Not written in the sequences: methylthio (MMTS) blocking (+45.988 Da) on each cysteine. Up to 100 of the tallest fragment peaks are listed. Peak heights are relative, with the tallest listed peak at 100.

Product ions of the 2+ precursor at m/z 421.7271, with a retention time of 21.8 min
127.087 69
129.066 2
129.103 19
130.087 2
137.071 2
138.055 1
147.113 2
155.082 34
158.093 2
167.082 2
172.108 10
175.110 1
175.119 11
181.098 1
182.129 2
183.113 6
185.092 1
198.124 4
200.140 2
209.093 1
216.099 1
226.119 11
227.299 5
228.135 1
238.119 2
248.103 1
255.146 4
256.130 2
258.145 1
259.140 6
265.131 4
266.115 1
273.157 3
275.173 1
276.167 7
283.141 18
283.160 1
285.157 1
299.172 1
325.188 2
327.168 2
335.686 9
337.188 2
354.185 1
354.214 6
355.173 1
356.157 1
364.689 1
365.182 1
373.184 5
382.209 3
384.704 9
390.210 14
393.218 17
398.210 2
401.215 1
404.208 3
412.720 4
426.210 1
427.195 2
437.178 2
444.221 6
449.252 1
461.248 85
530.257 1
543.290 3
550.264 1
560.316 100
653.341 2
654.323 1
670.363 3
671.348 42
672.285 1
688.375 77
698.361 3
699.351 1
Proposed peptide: GPQVANTR
Confidence: very high, 99%
Runners-up: none close
PTMs: none
Calculated monoisotopic mass: 841.4406 Da
Precursor mass error: -1.1 ppm
Bond coverage: 7 of 7
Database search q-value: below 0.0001
Neutral mass: 841.440 Da
Peaks accounted for:
m/z 175.119: y1
m/z 276.167: y2
m/z 390.210: y3
m/z 461.248: y4
m/z 560.316: y5
m/z 688.375: y6
m/z 393.218: y7^2+
m/z 155.082: b2
m/z 283.141: b3
m/z 382.209: b4
m/z 158.093: y1-NH3
m/z 259.140: y2-NH3
m/z 373.184: y3-NH3
m/z 444.221: y4-NH3
m/z 543.290: y5-NH3
m/z 670.363: y6-H2O
m/z 671.348: y6-NH3
m/z 335.686: y6-H2O^2+
m/z 384.704: y7-NH3^2+
m/z 137.071: b2-H2O
m/z 265.131: b3-H2O
m/z 266.115: b3-NH3
m/z 365.182: b4-NH3
m/z 550.264: b6-NH3
m/z 127.087: a2
m/z 255.146: a3
m/z 354.214: a4
m/z 412.720: prec-H2O^2+
m/z 198.124: int PQ-CO
m/z 200.140: int QV-CO
m/z 216.099: int NT
m/z 226.119: int PQ
m/z 228.135: int QV
m/z 285.157: int VAN
m/z 299.172: int QVA
m/z 325.188: int PQV

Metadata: Sample from Arabidopsis thaliana. The sample: strain: Col-0; material: seedlings, 7-day-old; extract: streptavidin pull-down of biotinylated proteins, on-bead trypsin digest. Cleavage enzyme: trypsin. Spectra were recorded on Orbitrap Exploris 480 using HCD fragmentation.